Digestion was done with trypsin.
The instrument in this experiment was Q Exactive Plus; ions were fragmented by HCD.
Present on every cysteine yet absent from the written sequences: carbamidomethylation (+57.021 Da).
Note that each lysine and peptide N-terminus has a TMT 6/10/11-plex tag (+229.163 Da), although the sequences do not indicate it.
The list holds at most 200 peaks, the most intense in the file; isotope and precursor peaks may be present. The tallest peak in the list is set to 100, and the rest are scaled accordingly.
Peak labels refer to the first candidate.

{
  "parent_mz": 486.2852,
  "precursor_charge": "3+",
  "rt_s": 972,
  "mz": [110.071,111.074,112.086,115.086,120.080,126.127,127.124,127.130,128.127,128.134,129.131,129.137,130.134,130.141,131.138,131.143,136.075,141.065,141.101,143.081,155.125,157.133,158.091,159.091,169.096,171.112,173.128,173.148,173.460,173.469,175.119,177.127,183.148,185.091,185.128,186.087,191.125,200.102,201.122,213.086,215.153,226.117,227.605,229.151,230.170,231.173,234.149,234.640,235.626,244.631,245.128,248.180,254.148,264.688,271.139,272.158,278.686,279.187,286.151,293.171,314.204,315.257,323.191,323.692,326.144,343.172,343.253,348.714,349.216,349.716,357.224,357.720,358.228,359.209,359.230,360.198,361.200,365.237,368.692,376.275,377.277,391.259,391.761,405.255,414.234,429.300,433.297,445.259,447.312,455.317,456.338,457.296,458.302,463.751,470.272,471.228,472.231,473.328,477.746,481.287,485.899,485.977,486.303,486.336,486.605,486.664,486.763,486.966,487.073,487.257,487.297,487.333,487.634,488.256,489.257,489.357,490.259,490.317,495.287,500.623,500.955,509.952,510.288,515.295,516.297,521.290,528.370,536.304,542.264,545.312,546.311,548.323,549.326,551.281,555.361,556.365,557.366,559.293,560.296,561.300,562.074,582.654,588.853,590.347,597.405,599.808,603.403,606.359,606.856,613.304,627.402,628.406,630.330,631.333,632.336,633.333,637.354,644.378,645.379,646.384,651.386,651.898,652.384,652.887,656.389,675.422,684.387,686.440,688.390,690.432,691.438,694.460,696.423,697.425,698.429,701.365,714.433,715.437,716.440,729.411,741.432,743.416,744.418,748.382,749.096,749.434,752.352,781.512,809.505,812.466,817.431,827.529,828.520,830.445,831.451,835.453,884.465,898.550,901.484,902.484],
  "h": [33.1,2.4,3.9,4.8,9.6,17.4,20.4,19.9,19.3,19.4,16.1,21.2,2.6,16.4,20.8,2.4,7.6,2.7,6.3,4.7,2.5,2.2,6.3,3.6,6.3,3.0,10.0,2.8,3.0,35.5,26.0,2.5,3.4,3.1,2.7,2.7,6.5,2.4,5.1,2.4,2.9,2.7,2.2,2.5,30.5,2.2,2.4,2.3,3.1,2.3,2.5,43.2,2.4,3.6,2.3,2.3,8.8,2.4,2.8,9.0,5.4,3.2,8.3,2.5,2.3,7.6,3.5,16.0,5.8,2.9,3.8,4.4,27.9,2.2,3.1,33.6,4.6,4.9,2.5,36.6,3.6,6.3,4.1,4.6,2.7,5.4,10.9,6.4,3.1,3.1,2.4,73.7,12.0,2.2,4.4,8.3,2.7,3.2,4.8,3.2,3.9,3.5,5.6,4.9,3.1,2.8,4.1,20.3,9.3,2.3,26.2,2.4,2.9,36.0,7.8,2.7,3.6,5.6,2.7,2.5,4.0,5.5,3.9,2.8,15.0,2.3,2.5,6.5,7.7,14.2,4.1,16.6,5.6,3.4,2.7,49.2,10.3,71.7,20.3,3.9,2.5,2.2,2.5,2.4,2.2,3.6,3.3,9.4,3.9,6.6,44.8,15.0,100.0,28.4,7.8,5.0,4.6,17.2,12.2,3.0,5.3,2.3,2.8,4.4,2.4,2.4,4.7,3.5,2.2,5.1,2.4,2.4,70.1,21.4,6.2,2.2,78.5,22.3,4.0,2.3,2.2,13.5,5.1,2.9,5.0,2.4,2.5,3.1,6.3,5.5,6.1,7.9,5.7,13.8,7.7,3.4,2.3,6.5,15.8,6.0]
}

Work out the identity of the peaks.
y1 +R: 175.119
y3 +GQ: 360.198
y4 +Q: 488.256
y4++: 244.631
y5 +A: 559.293
y6 +A: 630.330
y7 +L: 743.416
y8 +S: 830.445
y9 +A: 901.484
b1 +Q: 358.228
b2 +V: 457.296
b3 +V: 556.365
b4 +A: 627.402
b5 +S: 714.433
b7 +LA: 898.550
y1-NH3: 158.091
y2-NH3: 286.151
y3-NH3: 343.172
y4-NH3: 471.228
y5-NH3: 542.264
y6-NH3: 613.304
y9-NH3: 884.465
b5-H2O: 696.423
b6-H2O: 809.505
a2: 429.300
a3: 528.370
a5: 686.440
int(AA-CO): 115.086
int(AA): 143.081
int(LA-CO): 157.133
int(VA): 171.112
int(SL-CO): 173.128
int(LA): 185.128
int(QG): 186.087
int(AQ): 200.102
int(SL): 201.122
int(ASL-H2O): 254.148
int(AAQ): 271.139
int(ASL): 272.158
imm. R-NH3: 112.086
whole tag: 230.170
reporter ion: 126.127
reporter ion: 127.124
reporter ion: 127.130
reporter ion: 128.127
reporter ion: 128.134
reporter ion: 129.131
reporter ion: 129.137
reporter ion: 130.134
reporter ion: 130.141
reporter ion: 131.138
reporter ion: 131.143
whole tag isotope: 231.173
b1 isotope: 359.230
y3 isotope: 361.200
b2 isotope: 458.302
y4-NH3 isotope: 472.231
y4 isotope: 489.257
y4 2nd isotope: 490.259
b3 isotope: 557.366
y5 isotope: 560.296
y5 2nd isotope: 561.300
b4 isotope: 628.406
y6 isotope: 631.333
y6 2nd isotope: 632.336
b5-H2O isotope: 697.425
b5-H2O 2nd isotope: 698.429
b5 isotope: 715.437
b5 2nd isotope: 716.440
y7 isotope: 744.418
y8 isotope: 831.451
y9 isotope: 902.484

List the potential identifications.
- QVVASLAAQGQR: 0.99